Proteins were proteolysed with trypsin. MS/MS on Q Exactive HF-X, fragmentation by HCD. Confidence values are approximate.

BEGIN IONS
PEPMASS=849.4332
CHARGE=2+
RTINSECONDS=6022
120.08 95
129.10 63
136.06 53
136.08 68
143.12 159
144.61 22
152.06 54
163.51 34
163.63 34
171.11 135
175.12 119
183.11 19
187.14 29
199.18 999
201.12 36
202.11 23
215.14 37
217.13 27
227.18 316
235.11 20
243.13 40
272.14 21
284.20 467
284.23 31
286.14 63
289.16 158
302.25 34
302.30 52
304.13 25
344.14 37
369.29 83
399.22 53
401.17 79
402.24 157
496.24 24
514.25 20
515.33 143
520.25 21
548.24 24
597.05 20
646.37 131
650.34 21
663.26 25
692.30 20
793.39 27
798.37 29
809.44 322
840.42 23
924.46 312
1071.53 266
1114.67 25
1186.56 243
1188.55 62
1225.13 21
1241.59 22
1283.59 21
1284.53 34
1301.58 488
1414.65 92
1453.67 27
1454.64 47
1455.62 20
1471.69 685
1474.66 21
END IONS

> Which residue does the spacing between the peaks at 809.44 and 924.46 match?
Observed difference: 115.02. Matching residue: aspartate (D). Residue mass: 115.03.

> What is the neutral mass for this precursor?
1696.852 Da, where the mass equals 2 times (m/z − 1.00728).

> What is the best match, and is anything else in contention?
LIGLDDFDYMLLNR 0.99

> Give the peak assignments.
120.08 = immonium F, 136.08 = immonium Y, 143.12 = internal-IG-CO, 171.11 = internal-IG, 175.12 = y1+, 199.18 = a2+, 227.18 = b2+, 272.14 = y2-NH3+, 284.20 = b3+, 286.14 = internal-GLD, 289.16 = y2+, 344.14 = internal-LDD, 399.22 = internal-IGLD, 401.17 = internal-GLDD, 402.24 = y3+, 515.33 = y4+, 646.37 = y5+, 809.44 = y6+, 924.46 = y7+, 1071.53 = y8+, 1186.56 = y9+, 1283.59 = y10-H2O+, 1301.58 = y10+, 1453.67 = y12-H2O+, 1471.69 = y12+

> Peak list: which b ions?
b2 and b3.